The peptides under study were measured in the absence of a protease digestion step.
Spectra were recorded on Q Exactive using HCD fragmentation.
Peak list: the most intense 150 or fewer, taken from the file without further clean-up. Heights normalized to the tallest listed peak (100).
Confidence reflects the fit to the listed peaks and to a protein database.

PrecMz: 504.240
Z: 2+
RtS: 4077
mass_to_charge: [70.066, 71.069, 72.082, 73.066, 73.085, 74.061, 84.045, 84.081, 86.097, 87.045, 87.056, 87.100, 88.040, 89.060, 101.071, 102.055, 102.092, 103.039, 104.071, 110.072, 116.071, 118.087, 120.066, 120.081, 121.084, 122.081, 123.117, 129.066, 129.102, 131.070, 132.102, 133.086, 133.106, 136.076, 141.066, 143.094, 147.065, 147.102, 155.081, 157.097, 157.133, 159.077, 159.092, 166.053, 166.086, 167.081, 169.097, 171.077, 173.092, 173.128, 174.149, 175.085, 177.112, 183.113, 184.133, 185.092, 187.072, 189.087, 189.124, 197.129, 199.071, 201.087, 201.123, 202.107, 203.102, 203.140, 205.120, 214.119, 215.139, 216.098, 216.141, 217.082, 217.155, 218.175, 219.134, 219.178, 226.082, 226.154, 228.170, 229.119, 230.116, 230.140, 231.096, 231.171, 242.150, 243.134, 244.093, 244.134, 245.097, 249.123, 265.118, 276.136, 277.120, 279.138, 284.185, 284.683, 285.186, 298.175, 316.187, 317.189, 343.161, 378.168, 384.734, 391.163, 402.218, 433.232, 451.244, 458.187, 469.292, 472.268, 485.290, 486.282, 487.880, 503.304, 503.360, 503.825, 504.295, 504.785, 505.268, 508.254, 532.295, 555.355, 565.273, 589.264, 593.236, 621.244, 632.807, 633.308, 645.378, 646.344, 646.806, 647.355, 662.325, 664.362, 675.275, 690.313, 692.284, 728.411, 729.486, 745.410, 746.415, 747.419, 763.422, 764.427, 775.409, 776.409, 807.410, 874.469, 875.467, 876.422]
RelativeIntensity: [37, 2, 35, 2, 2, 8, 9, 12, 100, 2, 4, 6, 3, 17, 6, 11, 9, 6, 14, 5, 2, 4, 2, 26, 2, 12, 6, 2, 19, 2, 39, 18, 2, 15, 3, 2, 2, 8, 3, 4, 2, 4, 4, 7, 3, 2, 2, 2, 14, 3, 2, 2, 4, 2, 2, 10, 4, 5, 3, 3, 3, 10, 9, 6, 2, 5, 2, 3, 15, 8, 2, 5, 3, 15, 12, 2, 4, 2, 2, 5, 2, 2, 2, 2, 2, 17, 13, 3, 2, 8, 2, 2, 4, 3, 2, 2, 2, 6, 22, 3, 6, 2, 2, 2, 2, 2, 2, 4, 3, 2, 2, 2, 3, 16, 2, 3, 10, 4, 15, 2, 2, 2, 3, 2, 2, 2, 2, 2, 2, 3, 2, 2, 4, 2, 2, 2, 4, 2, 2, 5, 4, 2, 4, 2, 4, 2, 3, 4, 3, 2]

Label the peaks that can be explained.
132.102 [y1] | 219.134 [y2] | 316.187 [y3] | 244.093 [b2] | 343.161 [b3] | 458.187 [b4] | 692.284 [b6] | 201.123 [y2-H2O] | 298.175 [y3-H2O] | 226.082 [b2-H2O] | 87.056 [a1] | 216.098 [a2] | 157.097 [PS-CO internal] | 167.081 [PS-H2O internal] | 169.097 [AP internal] | 185.092 [PS internal] | 229.119 [EV internal] | 378.168 [VDY internal] | 70.066 [immonium P] | 72.082 [immonium V] | 84.045 [immonium E-H2O] | 86.097 [immonium L/I] | 88.040 [immonium D] | 102.055 [immonium E] | 136.076 [immonium Y] | 71.069 [immonium P iso1] | 73.085 [immonium V iso1] | 87.100 [immonium L/I iso1] | 133.106 [y1 iso1] | 245.097 [b2 iso1] | 317.189 [y3 iso1]

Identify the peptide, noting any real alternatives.
NEVDYAPSL - confident, 99%

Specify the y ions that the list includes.
y1, y2 and y3.